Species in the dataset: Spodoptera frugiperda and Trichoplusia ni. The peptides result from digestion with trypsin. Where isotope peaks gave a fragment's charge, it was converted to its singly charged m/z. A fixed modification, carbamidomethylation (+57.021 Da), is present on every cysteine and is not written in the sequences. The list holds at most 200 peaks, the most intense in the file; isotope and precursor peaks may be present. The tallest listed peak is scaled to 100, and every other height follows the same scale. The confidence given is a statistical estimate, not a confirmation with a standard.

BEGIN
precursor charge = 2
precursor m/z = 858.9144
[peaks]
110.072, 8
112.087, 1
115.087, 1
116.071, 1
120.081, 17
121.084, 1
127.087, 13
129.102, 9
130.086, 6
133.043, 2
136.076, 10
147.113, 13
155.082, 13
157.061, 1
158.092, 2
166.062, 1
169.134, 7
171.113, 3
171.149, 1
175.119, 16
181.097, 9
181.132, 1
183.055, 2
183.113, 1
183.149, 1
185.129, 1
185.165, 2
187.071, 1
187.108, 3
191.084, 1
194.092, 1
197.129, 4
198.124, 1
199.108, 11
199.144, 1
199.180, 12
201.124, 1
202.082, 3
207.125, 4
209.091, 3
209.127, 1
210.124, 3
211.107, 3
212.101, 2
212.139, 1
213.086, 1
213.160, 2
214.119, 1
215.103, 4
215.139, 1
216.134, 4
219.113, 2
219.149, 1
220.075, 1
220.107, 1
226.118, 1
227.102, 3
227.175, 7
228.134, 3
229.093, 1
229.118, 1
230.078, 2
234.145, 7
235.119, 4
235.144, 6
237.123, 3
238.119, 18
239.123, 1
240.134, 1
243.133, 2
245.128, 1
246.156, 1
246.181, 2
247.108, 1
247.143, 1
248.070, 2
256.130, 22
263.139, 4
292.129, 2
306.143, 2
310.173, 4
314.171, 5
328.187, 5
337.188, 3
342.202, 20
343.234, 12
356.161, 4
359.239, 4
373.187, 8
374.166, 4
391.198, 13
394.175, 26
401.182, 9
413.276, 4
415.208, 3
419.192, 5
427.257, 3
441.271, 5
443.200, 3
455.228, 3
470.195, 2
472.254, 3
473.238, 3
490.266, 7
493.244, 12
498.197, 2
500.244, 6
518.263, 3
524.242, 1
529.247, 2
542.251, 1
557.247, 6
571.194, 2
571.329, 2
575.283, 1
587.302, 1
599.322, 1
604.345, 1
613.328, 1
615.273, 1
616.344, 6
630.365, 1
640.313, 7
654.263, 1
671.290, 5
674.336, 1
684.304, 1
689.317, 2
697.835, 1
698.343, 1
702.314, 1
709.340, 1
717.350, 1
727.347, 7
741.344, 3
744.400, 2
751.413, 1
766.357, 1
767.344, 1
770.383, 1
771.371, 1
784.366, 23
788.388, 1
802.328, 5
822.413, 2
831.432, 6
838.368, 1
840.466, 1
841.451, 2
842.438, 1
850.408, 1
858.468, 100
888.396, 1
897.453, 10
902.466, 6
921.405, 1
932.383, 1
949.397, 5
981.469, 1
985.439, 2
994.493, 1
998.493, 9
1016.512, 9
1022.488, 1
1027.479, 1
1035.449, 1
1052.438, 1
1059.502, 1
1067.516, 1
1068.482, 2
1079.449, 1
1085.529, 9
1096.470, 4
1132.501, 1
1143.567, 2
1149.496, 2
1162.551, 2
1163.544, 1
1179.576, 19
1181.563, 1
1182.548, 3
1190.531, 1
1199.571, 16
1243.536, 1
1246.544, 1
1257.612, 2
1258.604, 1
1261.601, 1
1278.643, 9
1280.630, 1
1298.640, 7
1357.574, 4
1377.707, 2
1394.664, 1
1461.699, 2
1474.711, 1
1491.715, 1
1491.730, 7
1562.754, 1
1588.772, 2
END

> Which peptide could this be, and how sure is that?
  GPTYVNSTIGSFVCSK, very strong, 99%

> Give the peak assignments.
immonium F 120.081 | immonium F M+1 121.084 | a2 127.087 | y1-H2O 129.102 | y1-NH3 130.086 | immonium C(cam) 133.043 | immonium Y 136.076 | y1 147.113 | b2 155.082 | internal IG 171.113 | internal PT-H2O 181.097 | internal TI-H2O 197.129 | internal PT 199.108 | internal NS 202.082 | internal VN 214.119 | internal TI 215.139 | y2-H2O 216.134 | internal FV-CO 219.149 | internal CS-CO 220.075 | a3 228.134 | y2 234.145 | internal YV-CO 235.144 | b3-H2O 238.119 | b3-H2O M+1 239.123 | internal FV 247.143 | internal CS 248.070 | b3 256.130 | internal YV 263.139 | internal GSF 292.129 | a4 391.198 | y3 394.175 | b4-H2O 401.182 | b4 419.192 | a5 490.266 | y4 493.244 | b5 518.263 | internal PTYVN 575.283 | b6-NH3 615.273 | y5 640.313 | b7-NH3 702.314 | y6-H2O 709.340 | y6 727.347 | y7-H2O 766.357 | y7-NH3 767.344 | y7 784.366 | prec-NH3^2 850.408 | y8 897.453 | y9-NH3 981.469 | y9 998.493 | b11-H2O 1059.502 | y10-H2O 1067.516 | y10 1085.529 | y11-H2O 1181.563 | y11-NH3 1182.548 | y11 1199.571 | y12-H2O 1280.630 | y12 1298.640 | y13 1461.699 | y14 1562.754

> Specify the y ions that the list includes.
y1, y2, y3, y4, y5, y6, y7, y8, y9, y10, y11, y12, y13 and y14.

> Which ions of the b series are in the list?
b2, b3, b4 and b5.

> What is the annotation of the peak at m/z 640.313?
m/z 640.313 represents y5, namely the last 5 residues (FVCSK), charge 1+.

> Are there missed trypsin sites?
Missed cleavages: none.